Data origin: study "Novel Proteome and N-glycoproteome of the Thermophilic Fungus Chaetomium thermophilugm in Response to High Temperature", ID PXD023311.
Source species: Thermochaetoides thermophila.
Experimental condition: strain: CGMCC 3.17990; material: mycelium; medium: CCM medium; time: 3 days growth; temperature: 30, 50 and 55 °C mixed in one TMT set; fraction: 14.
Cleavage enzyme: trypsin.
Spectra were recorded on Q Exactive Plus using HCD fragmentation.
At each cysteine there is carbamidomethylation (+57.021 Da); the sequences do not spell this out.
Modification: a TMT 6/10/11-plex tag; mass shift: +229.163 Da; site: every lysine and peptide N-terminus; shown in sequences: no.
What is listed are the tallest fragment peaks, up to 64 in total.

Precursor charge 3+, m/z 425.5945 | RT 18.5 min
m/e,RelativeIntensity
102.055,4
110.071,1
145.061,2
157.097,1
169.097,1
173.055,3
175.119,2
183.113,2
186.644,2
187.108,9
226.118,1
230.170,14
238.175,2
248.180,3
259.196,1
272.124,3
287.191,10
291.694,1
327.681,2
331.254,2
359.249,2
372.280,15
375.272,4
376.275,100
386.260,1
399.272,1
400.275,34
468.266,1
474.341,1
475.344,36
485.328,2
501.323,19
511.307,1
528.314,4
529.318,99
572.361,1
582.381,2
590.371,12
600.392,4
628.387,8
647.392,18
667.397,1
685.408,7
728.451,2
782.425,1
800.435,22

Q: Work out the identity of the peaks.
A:
ion	m/z
imm(E)	102.06
int(GD-CO)	145.06
int(VG)	157.10
int(GD)	173.06
intact tag	230.17
y2^2	238.18
a1	259.20
int(VGD)	272.12
b1	287.19
y1-NH3	359.25
a2	372.28
y1	376.28
b2	400.28
y2	475.34
a3	501.32
b3-H2O	511.31
b3	529.32
y3-H2O	572.36
y3	590.37
a4	600.39
b4	628.39
y4	647.39
b5-H2O	667.40
b5	685.41
y5-H2O	728.45
b6-H2O	782.43
b6	800.44

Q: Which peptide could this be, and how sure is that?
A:
#1 GIEVGDVK 0.99